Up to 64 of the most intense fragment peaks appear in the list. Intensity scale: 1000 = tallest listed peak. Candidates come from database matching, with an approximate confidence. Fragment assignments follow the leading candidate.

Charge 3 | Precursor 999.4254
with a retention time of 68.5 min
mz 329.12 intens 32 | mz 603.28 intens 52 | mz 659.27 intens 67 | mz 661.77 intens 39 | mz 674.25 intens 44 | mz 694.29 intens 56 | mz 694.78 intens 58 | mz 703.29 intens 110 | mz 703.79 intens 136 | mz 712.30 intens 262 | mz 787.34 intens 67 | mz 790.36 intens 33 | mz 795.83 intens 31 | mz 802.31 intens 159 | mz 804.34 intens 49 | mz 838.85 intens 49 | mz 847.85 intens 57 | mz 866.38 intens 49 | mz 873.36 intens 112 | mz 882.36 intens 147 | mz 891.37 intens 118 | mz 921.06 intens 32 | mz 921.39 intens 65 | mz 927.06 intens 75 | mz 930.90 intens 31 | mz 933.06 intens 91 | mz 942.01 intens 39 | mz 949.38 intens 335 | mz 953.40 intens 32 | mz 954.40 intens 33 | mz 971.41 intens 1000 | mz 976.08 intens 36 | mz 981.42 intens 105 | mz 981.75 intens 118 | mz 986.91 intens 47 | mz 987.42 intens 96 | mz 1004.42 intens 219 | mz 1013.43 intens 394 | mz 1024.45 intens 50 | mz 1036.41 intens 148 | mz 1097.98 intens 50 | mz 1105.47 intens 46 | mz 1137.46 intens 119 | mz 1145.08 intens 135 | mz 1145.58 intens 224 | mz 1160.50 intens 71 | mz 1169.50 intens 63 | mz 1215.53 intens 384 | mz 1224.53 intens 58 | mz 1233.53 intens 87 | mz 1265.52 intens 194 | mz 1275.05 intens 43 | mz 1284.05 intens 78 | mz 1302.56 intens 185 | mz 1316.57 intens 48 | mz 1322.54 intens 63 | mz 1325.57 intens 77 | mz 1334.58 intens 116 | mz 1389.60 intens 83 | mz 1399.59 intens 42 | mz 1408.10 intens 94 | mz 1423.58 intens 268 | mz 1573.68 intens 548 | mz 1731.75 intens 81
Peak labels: y2 329.12 | y5 659.27 | y8 971.41 | y10 1215.53 | y11 1302.56 | y12 1389.60 | y14 1573.68 | y16 1731.75 | b6 674.25 | b7 802.31 | b8 949.38 | b9 1036.41 | b10 1137.46 | b11 1265.52 | b12 1322.54 | b12(2+) 661.77 | b13 1423.58 | b13(2+) 712.30 | b15(2+) 804.34 | b16(2+) 847.85 | b17(2+) 891.37 | b19(2+) 1013.43 | b21(2+) 1105.47 | b22(2+) 1169.50 | b23(2+) 1233.53 | b24(2+) 1284.05 | b25(2+) 1334.58 | b26(2+) 1408.10 | y8-H2O 953.40 | b13-H2O(2+) 703.29 | b13-NH3(2+) 703.79 | b15-NH3(2+) 795.83 | b16-H2O(2+) 838.85 | b17-H2O(2+) 882.36 | b19-H2O(2+) 1004.42 | b22-H2O(2+) 1160.50 | b23-H2O(2+) 1224.53 | b24-H2O(2+) 1275.05 | b25-H2O(2+) 1325.57 | b26-NH3(2+) 1399.59 | internal PSSSPF 603.28 | y8-H2O M+1 954.40
Call: HDSYGNQFSTQGTPSSSPFPSQQTTM[Oxidation]Y
Probability: 99%
Lower-ranked matches: none close
Calculated monoisotopic mass: 2995.2566 Da
Error: -0.8 ppm
Explained intensity: 79%
Bonds covered: 18 of 26
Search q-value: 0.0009
Protein: AT-rich interactive domain-containing protein 1A (Arid1a, A2BH40)
Order not fixed by the main ion series: H1-N6, P14-S15, P18-F19, P20-S21

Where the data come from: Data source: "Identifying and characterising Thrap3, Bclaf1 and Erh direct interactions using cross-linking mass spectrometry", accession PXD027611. The analysed material came from Mus musculus. The sample: strain: mouse embryonic stem cells; material: nuclear extract; treatment: DSSO cross-linking; extract: anti-ARID1A immunoprecipitation, high-pH reversed-phase fractionated. Cleavage enzyme: trypsin. Instrument: Orbitrap Fusion Lumos; fragmentation: CID.